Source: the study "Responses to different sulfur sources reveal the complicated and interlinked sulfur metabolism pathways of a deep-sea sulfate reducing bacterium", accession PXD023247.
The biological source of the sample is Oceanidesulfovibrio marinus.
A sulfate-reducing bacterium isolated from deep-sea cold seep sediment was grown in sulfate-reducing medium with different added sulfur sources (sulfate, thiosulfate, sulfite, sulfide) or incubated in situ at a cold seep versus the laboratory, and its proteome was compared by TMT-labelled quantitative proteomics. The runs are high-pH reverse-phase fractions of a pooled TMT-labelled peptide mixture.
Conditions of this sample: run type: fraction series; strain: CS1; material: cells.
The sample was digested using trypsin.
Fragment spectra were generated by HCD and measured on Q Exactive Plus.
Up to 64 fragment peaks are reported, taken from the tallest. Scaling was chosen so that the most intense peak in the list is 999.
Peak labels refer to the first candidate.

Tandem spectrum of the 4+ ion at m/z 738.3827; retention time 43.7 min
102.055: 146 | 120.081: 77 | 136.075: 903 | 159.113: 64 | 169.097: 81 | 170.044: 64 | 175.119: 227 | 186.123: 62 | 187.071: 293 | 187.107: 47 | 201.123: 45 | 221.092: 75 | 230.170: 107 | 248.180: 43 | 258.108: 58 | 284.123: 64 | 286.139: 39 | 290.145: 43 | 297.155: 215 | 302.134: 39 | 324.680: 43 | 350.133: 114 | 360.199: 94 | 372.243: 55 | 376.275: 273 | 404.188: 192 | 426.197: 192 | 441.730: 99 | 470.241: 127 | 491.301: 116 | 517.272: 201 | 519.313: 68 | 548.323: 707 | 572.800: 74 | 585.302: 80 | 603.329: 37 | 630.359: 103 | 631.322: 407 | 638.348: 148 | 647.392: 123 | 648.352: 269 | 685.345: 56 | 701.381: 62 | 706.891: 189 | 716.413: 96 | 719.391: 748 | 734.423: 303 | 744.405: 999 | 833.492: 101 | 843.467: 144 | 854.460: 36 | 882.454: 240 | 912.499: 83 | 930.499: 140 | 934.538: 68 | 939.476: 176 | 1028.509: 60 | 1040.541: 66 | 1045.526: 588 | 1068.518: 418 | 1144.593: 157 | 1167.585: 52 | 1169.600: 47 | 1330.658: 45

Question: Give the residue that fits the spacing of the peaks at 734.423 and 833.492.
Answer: The residue matching the gap of 99.069 is valine (V), residue mass 99.068.

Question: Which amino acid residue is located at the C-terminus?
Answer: Lysine (K)

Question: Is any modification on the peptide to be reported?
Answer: Yes, modified as follows: a TMT 6/10/11-plex tag on the N-terminus and a TMT 6/10/11-plex tag on K24.

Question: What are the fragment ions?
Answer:
- 744.405: b(5)
- 548.323: y(3)
- 631.322: b(4)
- 734.423: y(5)
- 376.275: y(1)
- 882.454: y(15)-18^2
- 297.155: int PAQ
- 426.197: int PAQE
- 102.055: imm(E)
- 647.392: y(4)
- 491.301: y(2)
- 230.170: cleaved tag
- 630.359: y(4)-17
- 833.492: y(6)
- 716.413: y(5)-18
- 912.499: b(7)
- 120.081: imm(F)
- 934.538: y(7)
- 701.381: y(12)-17^2
- 258.108: int AEG
- 1169.600: b(9)
- 603.329: a(4)

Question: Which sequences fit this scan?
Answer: [+229.1629]-SEGQIPAQEFTDAEGNLTVSVGDK[+229.1629], probability 0.99
Probable second peptide in the scan: [+229.1629]-AAFEAYGEVNSVNLINDR [z=3] - y(1) 175.119, y(2) 290.145, b(2) 372.243, y(3) 404.188, y(4) 517.272, b(3) 519.313, b(4) 648.352, b(5) 719.391, y(7) 843.467, y(8) 930.499, b(7) 939.476, b(8) 1068.518, b(9) 1167.585